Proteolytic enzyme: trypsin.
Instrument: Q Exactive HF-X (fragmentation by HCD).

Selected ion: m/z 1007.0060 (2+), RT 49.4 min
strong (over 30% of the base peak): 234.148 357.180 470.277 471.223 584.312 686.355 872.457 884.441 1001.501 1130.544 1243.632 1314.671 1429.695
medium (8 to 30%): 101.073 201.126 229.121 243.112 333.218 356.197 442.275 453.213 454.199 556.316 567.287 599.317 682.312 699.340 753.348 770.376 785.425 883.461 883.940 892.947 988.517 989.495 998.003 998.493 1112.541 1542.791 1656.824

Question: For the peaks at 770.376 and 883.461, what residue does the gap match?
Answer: Peak-to-peak difference 113.085; matches leucine or isoleucine (L/I), residue mass 113.084.

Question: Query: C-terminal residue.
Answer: That is lysine (K).

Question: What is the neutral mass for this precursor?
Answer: The neutral mass is 2011.997 Da, from (m/z − 1.00728) × 2.

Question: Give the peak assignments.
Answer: y2 +SK (234.148), y3 +V (333.218), y4 +H (470.277), y5 +E (599.317), y6 +S (686.355), y7 +V (785.425), y8 +S (872.457), y9 +E (1001.501), y10 +E (1130.544), y11 +I (1243.632), y12 +A (1314.671), y13 +D (1429.695), y14 +L (1542.791), y15 +N (1656.824), y16²⁺ +Q (892.947), b2 +VE (229.121), b3 +Q (357.180), b4 +N (471.223), b5 +L (584.312), b6 +D (699.340), b7 +A (770.376), b8 +I (883.461), y10-H2O (1112.541), y16-H2O²⁺ (883.940), y16-NH3²⁺ (884.441), b4-H2O (453.213), b4-NH3 (454.199), b5-NH3 (567.287), b6-NH3 (682.312), b7-NH3 (753.348), a2 (201.126), a5 (556.316), parent-H2O²⁺ (998.003), parent-NH3²⁺ (998.493), internal QN (243.112), internal QNL (356.197), Imm-Q (101.073)

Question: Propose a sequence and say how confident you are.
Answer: VEQNLDAIEESVSEHVSK
Estimated probability: 99%
Alternatives: n/a

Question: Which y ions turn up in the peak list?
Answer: y2, y3, y4, y5, y6, y7, y8, y9, y10, y11, y12, y13, y14, y15 and y16.